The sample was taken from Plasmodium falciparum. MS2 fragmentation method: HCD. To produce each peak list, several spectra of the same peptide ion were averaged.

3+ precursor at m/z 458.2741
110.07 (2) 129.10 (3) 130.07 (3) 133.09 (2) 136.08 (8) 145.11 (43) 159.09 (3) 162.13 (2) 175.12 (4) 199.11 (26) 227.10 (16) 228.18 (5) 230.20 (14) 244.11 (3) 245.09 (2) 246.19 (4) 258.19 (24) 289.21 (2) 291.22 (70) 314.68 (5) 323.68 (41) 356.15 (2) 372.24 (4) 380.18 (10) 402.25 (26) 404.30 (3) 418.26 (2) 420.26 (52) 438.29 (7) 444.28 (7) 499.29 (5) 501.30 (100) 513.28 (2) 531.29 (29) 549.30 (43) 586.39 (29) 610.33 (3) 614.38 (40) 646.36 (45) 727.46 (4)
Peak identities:
- 291.22: y1
- 420.26: y2
- 549.30: y3
- 646.36: y4
- 323.68: y4^2+
- 258.19: b1
- 444.28: b2
- 501.30: b3
- 614.38: b4
- 727.46: b5
- 402.25: y2-18
- 531.29: y3-18
- 314.68: y4-18^2+
- 230.20: a1
- 586.39: a4
- 199.11: internal PE-28
- 227.10: internal PE
- 244.11: internal WG
- 356.15: internal PEE
- 159.09: imm W
- 145.11: whole tag
Peptide candidates:
- [iTRAQ4plex]-LWGLLPEEK[iTRAQ4plex] 99%
Formula: C60[13C]6H105N13[15N]2O16
Theoretical neutral mass: 1371.8006 Da
Backbone bonds with an ion: 8 of 8
Stretches of unproven order: none